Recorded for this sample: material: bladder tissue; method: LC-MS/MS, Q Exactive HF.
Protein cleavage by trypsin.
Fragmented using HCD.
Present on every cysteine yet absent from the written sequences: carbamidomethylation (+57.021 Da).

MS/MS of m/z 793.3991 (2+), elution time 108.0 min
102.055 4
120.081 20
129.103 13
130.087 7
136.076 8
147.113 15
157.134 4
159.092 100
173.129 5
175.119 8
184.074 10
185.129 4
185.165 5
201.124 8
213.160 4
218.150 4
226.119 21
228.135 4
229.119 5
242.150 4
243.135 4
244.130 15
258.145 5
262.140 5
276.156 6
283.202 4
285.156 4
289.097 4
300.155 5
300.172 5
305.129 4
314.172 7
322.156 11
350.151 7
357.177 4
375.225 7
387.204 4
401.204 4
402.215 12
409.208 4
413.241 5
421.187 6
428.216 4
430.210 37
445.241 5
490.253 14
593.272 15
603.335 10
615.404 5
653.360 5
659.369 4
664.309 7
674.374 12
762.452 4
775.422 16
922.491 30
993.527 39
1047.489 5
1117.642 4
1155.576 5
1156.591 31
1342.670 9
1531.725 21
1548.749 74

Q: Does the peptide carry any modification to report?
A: Yes, it carries carbamylation on the N-terminus.

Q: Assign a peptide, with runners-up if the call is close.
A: [Carbamyl]-SIWYAFTALDVEK
Confidence: 99%

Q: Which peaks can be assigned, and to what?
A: 159.09 (W immonium), 993.53 (y9), 430.21 (b3), 1156.59 (y10), 922.49 (y8), 226.12 (b2-H2O), 120.08 (F immonium), 775.42 (y7), 244.13 (b2), 147.11 (y1), 593.27 (b4), 490.25 (y4), 129.10 (y1-H2O), 402.22 (a3), 674.37 (y6), 322.16 (internal-WY-CO), 603.34 (y5), 1342.67 (y11), 201.12 (internal-LD-CO), 136.08 (Y immonium), 350.15 (internal-WY), 130.09 (y1-NH3), 664.31 (b5), 375.23 (y3), 421.19 (internal-WYA), 276.16 (y2), 300.17 (internal-IW), 300.16 (internal-ALD), 258.15 (y2-H2O), 229.12 (internal-LD), 157.13 (internal-AL-CO), 185.13 (internal-AL), 102.06 (E immonium), 401.20 (internal-TALD)

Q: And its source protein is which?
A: Differentially expressed in FDCP 6 homolog (DEF6, Q9H4E7), residues 10 to 22.

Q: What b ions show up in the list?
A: b2, b3, b4 and b5.

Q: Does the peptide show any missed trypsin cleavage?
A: None.